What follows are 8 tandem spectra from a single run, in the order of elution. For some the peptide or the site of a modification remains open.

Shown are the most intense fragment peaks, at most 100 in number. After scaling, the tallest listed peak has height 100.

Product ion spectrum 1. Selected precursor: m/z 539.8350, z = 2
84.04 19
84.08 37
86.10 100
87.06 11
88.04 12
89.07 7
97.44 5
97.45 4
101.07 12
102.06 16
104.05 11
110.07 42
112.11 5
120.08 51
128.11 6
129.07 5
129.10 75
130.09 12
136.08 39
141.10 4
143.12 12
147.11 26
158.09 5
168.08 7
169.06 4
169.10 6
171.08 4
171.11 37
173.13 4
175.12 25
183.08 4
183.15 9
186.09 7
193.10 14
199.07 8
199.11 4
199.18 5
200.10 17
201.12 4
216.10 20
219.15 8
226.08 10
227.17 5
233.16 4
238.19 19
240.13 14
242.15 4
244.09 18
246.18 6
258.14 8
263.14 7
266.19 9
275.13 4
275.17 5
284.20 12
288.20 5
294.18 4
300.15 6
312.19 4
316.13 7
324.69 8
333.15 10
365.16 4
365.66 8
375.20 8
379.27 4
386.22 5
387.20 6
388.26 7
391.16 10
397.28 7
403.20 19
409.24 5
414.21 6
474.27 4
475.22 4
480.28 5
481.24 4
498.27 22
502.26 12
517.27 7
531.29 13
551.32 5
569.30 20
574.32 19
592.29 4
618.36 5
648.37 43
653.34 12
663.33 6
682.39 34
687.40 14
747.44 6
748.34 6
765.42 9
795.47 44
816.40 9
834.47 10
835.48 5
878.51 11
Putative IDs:
#1 (ac)-IKIIAPPER, probability 70%
#2 IK(ac)IIAPPER, probability 10%
#3 something unlisted, probability 20%
Measured neutral mass: 1077.655 Da
Peak assignments (top candidate): {"175.12": "y1", "498.27": "y4", "569.30": "y5", "682.39": "y6", "795.47": "y7", "284.20": "b2", "397.28": "b3", "388.26": "b7++", "158.09": "y1-NH3", "481.24": "y4-NH3", "266.19": "b2-H2O", "379.27": "b3-H2O", "128.11": "a1", "84.04": "immonium E-H2O", "84.08": "immonium K-NH3", "86.10": "immonium L/I", "102.06": "immonium E"}

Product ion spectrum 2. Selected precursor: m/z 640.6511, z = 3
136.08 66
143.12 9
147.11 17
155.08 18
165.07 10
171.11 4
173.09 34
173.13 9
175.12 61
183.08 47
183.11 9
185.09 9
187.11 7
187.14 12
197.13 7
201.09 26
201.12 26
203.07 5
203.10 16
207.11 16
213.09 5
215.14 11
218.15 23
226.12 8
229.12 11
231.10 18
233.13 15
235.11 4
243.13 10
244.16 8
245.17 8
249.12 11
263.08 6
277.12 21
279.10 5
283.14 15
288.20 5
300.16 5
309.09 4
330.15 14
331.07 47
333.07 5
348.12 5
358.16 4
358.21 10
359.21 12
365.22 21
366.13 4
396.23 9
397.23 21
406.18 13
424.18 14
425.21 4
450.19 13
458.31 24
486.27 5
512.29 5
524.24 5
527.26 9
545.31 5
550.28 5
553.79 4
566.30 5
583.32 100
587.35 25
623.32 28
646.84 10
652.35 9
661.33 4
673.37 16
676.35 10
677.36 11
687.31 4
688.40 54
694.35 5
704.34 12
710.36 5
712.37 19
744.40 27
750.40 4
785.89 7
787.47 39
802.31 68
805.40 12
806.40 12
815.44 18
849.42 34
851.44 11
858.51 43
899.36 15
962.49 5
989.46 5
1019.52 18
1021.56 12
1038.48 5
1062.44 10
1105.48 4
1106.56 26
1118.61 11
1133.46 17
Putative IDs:
#1 RPSAN(deam)C(cam)DPYAVTEAIVR, probability 90%
PTMs: deamidation on N5 and carbamidomethylation on C6; Formula: C81H130N24O28S; Measured neutral mass: 1918.931 Da
Peak assignments: {"175.12": "y1", "458.31": "y4", "587.35": "y5", "688.40": "y6", "787.47": "y7", "858.51": "y8", "1021.56": "y9", "1118.61": "y10", "527.26": "b5", "802.31": "b7", "899.36": "b8", "450.19": "b8++", "1062.44": "b9", "1133.46": "b10", "136.08": "immonium Y"}

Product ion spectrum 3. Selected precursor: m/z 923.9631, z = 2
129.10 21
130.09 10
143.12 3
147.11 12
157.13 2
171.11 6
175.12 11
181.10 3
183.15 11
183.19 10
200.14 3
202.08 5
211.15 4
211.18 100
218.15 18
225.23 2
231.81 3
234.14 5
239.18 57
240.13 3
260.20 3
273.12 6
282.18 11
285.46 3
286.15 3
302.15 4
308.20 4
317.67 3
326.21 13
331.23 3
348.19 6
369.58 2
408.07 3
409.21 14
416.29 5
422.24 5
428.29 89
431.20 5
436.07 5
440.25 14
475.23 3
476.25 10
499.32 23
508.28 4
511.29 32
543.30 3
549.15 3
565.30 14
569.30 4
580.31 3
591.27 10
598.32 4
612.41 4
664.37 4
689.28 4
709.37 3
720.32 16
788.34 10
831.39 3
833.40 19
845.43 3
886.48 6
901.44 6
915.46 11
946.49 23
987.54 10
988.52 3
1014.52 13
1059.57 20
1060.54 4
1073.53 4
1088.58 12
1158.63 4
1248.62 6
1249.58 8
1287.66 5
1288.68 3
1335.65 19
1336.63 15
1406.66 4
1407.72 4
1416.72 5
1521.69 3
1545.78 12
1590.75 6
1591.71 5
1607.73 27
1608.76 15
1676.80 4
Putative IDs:
#1 K(ac)MEEEVLLLEDQNSK, probability 45%
#2 (ac)-KMEEEVLLLEDQNSK, probability 45%
Protein match: Myosin-10 (Myh10, Q61879); Position in protein: 982-996; Protein's organism: Mus musculus; Measured neutral mass: 1845.912 Da
Peak assignments (top candidate): {"147.11": "y1", "234.14": "y2", "348.19": "y3", "476.25": "y4", "591.27": "y5", "720.32": "y6", "833.40": "y7", "946.49": "y8", "1059.57": "y9", "1158.63": "y10", "1287.66": "y11", "1416.72": "y12", "1545.78": "y13", "1676.80": "y14", "302.15": "b2", "431.20": "b3", "689.28": "b5", "788.34": "b6", "901.44": "b7", "1014.52": "b8", "129.10": "y1-H2O", "130.09": "y1-NH3", "143.12": "a1", "915.46": "p-NH3++"}

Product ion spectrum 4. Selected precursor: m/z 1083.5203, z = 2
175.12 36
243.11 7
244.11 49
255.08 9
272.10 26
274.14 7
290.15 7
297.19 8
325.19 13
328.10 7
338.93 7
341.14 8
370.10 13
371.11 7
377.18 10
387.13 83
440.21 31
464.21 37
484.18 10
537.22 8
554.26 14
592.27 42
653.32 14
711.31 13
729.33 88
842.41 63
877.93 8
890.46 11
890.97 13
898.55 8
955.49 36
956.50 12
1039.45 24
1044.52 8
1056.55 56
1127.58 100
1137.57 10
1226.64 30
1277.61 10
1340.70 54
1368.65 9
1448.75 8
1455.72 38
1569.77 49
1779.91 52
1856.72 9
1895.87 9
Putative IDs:
#1 (+26)-NMDPLNDNVATLLHQSSDR, probability 85%
#2 something unlisted, probability 15%
PTMs: an acetaldehyde adduct on the N-terminus; Protein match: Myosin-10 (Myh10, Q61879); Position in protein: 595-613; Protein's organism: Mus musculus; Measured neutral mass: 2165.026 Da
Peak assignments: {"175.12": "y1", "290.15": "y2", "377.18": "y3", "464.21": "y4", "592.27": "y5", "729.33": "y6", "842.41": "y7", "955.49": "y8", "1056.55": "y9", "1127.58": "y10", "1226.64": "y11", "1340.70": "y12", "1455.72": "y13", "1569.77": "y14", "1779.91": "y16", "890.46": "y16++", "272.10": "b2", "387.13": "b3", "484.18": "b4", "711.31": "b6", "1039.45": "b9", "255.08": "b2-NH3", "370.10": "b3-NH3", "244.11": "a2", "325.19": "int PLN", "440.21": "int DPLN", "554.26": "int PLNDN", "653.32": "int PLNDNV"}

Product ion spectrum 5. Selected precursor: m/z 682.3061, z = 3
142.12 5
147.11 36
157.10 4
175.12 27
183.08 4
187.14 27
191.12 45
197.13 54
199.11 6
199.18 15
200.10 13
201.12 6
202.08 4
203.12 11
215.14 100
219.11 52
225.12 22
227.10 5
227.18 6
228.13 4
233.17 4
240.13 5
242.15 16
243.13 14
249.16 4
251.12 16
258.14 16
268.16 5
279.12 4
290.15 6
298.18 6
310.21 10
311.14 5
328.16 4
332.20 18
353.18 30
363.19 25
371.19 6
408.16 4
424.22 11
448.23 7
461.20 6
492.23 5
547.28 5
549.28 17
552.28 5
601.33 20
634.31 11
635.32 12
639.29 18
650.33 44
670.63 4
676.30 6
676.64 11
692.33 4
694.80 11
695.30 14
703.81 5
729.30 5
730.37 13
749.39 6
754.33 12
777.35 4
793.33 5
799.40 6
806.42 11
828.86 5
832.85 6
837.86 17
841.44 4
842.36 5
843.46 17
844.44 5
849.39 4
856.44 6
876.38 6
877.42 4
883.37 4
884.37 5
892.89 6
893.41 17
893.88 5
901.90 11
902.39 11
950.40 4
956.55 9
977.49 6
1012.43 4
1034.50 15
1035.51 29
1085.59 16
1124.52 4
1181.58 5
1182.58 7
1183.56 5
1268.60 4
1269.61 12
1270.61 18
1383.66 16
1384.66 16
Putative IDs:
#1 ELQAQIAELQEDFESEK with a calcium ion in place of two protons (+37.947 Da); the site is not settled, probability 90%
Protein match: Myosin-10 (Myh10, Q61879); Position in protein: 1115-1131; Protein's organism: Mus musculus; Measured neutral mass: 2043.896 Da
Peak assignments: {"147.11": "y1", "363.19": "y3", "492.23": "y4", "639.29": "y5", "754.33": "y6", "883.37": "y7", "1124.52": "y9", "837.86": "y14++", "901.90": "y15++", "243.13": "b2", "371.19": "b3", "258.14": "y2-H2O", "729.30": "y12-H2O++", "793.33": "y13-H2O++", "828.86": "y14-H2O++", "892.89": "y15-H2O++", "225.12": "b2-H2O", "353.18": "b3-H2O", "424.22": "b4-H2O", "552.28": "b5-H2O", "215.14": "a2", "676.30": "p-H2O+++", "676.64": "p-NH3+++", "328.16": "int QAQ"}

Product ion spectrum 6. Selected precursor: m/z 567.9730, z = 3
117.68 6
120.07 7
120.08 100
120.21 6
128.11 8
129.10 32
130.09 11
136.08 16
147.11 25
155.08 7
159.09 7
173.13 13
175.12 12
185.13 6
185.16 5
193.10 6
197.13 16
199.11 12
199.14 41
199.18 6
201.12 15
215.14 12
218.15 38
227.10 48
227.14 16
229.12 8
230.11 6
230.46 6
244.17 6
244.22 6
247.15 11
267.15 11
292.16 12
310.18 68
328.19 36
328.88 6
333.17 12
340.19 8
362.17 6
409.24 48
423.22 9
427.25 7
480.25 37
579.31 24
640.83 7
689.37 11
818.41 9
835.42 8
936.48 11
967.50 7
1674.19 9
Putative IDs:
#1 (ac)-ALTVPELTQQVFDAK, probability 90%
PTMs: acetylation on the N-terminus; Formula: C77H124N18O25; Protein match: Tubulin beta-5 chain (Tubb5, P99024); Position in protein: 283-297; Protein's organism: Mus musculus; Measured neutral mass: 1700.897 Da
Peak assignments: {"147.11": "y1", "218.15": "y2", "333.17": "y3", "480.25": "y4", "579.31": "y5", "835.42": "y7", "936.48": "y8", "227.14": "b2", "328.19": "b3", "427.25": "b4", "129.10": "y1-H2O", "130.09": "y1-NH3", "201.12": "y2-NH3", "689.37": "y6-H2O", "818.41": "y7-NH3", "310.18": "b3-H2O", "409.24": "b4-H2O", "199.14": "a2", "197.13": "int VP", "199.11": "int PE-CO", "215.14": "int LT", "227.10": "int PE", "230.11": "int TQ", "340.19": "int PEL", "120.08": "immonium F"}

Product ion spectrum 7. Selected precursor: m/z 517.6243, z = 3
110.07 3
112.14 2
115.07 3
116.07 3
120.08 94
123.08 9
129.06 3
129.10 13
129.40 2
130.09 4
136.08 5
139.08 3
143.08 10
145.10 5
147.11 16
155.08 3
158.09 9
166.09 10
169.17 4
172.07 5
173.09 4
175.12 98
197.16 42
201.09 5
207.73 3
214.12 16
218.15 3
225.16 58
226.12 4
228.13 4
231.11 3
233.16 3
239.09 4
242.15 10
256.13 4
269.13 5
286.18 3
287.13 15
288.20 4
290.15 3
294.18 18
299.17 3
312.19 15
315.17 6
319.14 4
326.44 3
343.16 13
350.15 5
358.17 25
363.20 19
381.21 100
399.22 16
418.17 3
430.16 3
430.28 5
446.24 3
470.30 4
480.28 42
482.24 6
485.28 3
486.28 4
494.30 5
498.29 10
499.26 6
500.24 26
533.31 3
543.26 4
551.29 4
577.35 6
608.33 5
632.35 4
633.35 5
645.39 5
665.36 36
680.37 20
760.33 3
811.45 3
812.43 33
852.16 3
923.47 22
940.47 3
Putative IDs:
#1 (+26)-VVSSVLQFGNISFK, probability 90%
PTMs: an acetaldehyde adduct on the N-terminus; Protein match: Myosin-10 (Myh10, Q61879); Position in protein: 349-362; Protein's organism: Mus musculus; Measured neutral mass: 1549.851 Da
Peak assignments: {"147.11": "y1", "294.18": "y2", "381.21": "y3", "494.30": "y4", "608.33": "y5", "665.36": "y6", "812.43": "y7", "225.16": "b2", "312.19": "b3", "399.22": "b4", "498.29": "b5", "129.10": "y1-H2O", "130.09": "y1-NH3", "363.20": "y3-H2O", "923.47": "y8-NH3", "480.28": "b5-H2O", "197.16": "a2", "470.30": "a5", "172.07": "int GN", "228.13": "int NI", "242.15": "int LQ", "315.17": "int NIS", "319.14": "int FGN", "446.24": "int LQFG", "120.08": "immonium F"}

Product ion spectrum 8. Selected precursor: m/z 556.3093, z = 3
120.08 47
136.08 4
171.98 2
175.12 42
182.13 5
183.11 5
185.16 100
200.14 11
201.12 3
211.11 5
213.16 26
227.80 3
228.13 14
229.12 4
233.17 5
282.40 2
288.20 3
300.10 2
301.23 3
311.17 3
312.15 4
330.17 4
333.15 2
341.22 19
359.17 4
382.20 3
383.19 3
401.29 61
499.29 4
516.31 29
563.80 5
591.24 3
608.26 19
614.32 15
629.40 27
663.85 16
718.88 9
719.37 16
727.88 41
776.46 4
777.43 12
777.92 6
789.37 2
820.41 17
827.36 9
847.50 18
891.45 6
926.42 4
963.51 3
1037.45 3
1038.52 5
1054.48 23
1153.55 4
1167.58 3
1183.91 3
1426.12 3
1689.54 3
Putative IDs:
#1 IVQVTAADAFLDLIR with a sodium ion in place of a proton (+21.982 Da) (unlocalised), probability 90%
Protein match: Excitatory amino acid transporter 1 (Slc1a3, P56564); Position in protein: 161-175; Protein's organism: Mus musculus; Measured neutral mass: 1665.906 Da
Peak assignments: {"175.12": "y1", "288.20": "y2", "401.29": "y3", "516.31": "y4", "629.40": "y5", "776.46": "y6", "847.50": "y7", "563.80": "y10++", "614.32": "y11++", "663.85": "y12++", "727.88": "y13++", "777.43": "y14++", "213.16": "b2", "341.22": "b3", "820.41": "b8", "891.45": "b9", "1038.52": "b10", "499.29": "y4-NH3", "718.88": "y13-H2O++", "719.37": "y13-NH3++", "185.16": "a2", "183.11": "int VT-H2O", "200.14": "int VQ-CO", "201.12": "int VT", "228.13": "int VQ", "229.12": "int LD", "120.08": "immonium F"}

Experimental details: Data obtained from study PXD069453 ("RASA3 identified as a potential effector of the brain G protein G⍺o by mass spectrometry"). In terms of species, the sample is from Mus musculus. Whole brain lysate pretreated with GDP or GTPγS; anti-Gαo or control IgG crosslinked-bead IP; short SDS-PAGE gel plug, in-gel trypsin digestion; nanoACQUITY UPLC C18, Q Exactive Plus DDA HCD. Experimental condition: material: whole brain lysate immunoprecipitate; treatment: anti-Gαo IP, GDP; dose: 100 µM nucleotide; extract: gel plug in-gel tryptic digest. The proteins underwent trypsin digestion. Which instrument and fragmentation? Q Exactive Plus and HCD.